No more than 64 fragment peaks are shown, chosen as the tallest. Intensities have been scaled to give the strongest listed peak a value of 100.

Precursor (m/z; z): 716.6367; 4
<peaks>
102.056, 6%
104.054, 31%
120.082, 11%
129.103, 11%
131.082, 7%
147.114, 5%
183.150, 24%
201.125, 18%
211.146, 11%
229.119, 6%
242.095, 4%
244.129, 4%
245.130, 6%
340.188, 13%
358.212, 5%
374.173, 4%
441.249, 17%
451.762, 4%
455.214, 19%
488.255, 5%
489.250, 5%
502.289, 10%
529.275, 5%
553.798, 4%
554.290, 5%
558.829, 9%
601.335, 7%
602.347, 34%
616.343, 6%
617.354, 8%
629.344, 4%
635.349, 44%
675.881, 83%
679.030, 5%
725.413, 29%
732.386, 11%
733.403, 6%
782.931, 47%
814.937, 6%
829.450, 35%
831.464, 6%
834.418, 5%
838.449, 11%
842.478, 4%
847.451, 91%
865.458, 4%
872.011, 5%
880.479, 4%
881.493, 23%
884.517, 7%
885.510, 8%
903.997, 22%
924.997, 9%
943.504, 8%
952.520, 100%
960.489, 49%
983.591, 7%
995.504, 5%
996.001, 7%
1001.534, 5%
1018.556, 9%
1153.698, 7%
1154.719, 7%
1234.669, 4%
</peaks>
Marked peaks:
- y9 2+, 451.762
- y10 2+ +T, 502.289
- y11 2+ +I, 558.829
- y12 2+ +S, 602.347
- y13 2+ +F, 675.881
- y14 2+ +V, 725.413
- y15 2+ +D, 782.931
- y16 2+ +E, 847.451
- y17 2+ +I, 903.997
- y18 2+ +P, 952.520
- y18 3+, 635.349
- y19 3+ +M, 679.030
- b2 +DI, 229.119
- b7, 829.450
- b8 +M, 960.489
- b9 2+ +P, 529.275
- y9-H2O, 884.517
- y16-H2O 2+, 838.449
- b4-NH3, 455.214
- a2, 201.125
- PI-CO internal, 183.150
- PI internal, 211.146
- DK internal, 244.129
- PF internal, 245.130
- PIE internal, 340.188
- PFL internal, 358.212
- DKPF internal, 488.255
- imm. E, 102.056
- imm. M, 104.054
- imm. F, 120.082
Call: DIDKPFLMPIEDVFSITGRGTVVTGR
Conf.: 90%
Other possibilities: none in contention
PTMs: none
Formula: C128H207N33O39S
Mass error: +7.9 ppm
Matched intensity: 76%
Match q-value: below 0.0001
From protein: Elongation factor Tu (tuf, A0A1M6M036)
Protein positions: 211-236
Observed mass: 2862.518 Da
Stretches of unproven order: D1-I2, D3-L7, G18-R26

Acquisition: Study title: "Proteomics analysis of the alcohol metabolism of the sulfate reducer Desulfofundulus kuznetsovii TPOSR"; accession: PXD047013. Taxon: Desulfofundulus sp. TPOSR. The sample: strain: TPOSR (DSM 110707); genome: GCF_011393055.1; material: cells; treatment: lactate (20 mM) as electron donor; time: mid-exponential phase. Peptides were generated by digestion with trypsin. The instrument in this experiment was Orbitrap Exploris 480; ions were fragmented by HCD.